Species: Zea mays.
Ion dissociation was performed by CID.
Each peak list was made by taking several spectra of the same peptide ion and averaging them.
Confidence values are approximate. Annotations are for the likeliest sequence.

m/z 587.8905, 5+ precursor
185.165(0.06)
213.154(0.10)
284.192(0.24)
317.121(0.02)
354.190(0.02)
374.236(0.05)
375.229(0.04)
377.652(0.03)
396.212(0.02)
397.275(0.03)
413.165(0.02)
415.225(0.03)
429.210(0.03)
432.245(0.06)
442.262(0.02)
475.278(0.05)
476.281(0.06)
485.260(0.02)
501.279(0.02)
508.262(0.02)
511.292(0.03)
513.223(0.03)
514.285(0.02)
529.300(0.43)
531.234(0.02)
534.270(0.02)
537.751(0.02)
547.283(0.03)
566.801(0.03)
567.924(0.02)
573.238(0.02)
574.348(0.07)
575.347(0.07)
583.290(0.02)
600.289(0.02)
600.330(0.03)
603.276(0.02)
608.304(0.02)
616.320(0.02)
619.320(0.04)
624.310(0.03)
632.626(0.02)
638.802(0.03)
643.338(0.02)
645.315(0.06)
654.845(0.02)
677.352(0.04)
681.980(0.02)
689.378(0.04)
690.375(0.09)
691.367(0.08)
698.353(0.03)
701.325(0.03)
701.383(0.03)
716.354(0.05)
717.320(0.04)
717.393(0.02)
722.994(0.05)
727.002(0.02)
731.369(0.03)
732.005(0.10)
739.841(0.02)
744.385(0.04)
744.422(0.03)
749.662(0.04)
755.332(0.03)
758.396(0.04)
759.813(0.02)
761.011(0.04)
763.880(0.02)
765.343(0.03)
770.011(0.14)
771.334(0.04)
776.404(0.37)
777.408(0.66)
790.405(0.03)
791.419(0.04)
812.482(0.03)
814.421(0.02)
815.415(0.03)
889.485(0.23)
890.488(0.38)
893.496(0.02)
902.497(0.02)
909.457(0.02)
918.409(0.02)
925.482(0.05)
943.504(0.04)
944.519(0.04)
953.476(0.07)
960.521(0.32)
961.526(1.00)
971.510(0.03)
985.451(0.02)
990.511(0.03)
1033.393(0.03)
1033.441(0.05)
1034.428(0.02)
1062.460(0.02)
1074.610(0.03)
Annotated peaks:
432.245  y4
529.300  y5 +P
943.504  y9
643.338  b5
790.405  b6 +F
953.476  b7 +Y
513.223  b12³⁺
632.626  b15³⁺ +DSR
732.005  b18³⁺ +PSN
770.011  b19³⁺ +N
415.225  y4-NH3
511.292  y5-H2O
925.482  y9-H2O
691.367  y13-NH3²⁺
944.519  y9 isotope
Shortlist:
1) RPFELFYHGQFDDSRPSNNVPVTGR | 90%
Mods: none; Share of listed intensity explained: 17%; Cleavages seen: 10 of 24; Stretches of unproven order: R1-L5, H8-D12, D13-R15, S17-N18, V22-R25